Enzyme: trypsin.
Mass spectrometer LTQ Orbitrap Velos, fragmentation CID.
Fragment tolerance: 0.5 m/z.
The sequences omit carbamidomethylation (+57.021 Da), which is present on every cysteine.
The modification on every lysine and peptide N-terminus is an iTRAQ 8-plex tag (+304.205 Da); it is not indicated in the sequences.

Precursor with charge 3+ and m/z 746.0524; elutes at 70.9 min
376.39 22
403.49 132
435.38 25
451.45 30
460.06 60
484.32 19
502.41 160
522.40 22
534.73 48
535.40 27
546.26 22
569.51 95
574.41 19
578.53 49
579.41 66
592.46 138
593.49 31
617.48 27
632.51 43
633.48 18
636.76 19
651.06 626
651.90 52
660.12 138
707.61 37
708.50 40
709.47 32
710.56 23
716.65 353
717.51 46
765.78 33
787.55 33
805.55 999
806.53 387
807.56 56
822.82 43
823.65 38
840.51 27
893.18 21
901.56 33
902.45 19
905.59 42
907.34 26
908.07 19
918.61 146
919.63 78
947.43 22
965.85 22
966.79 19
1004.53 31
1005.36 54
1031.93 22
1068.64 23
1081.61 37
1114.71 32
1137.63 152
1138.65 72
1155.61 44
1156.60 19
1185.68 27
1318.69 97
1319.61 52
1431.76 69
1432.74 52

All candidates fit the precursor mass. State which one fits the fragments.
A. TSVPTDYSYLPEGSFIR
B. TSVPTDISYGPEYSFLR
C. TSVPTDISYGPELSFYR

TSVPTDYSYLPEGSFIR, labeled A. Looking at matched b and y ions, we get 16 for A, 6 for B and 4 for C.

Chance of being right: 99%
Ions assigned:
805.55 y7
651.06 b9-H2O^2
806.53 y7+i
716.65 b10^2
1137.63 b8-H2O
918.61 y8
660.12 b9^2
592.46 b3
403.49 y7^2
1318.69 b9
569.51 b8-H2O^2
919.63 y8+i
1138.65 b8-H2O+i
1431.76 b10
579.41 y5
460.06 y8^2
1319.61 b9+i
1432.74 b10+i
578.53 b8^2
1155.61 b8
905.59 b6
708.50 y6
1081.61 y9
787.55 y7-H2O
593.49 b3+i
435.38 y3
1068.64 b7
522.40 y4
1156.60 b8+i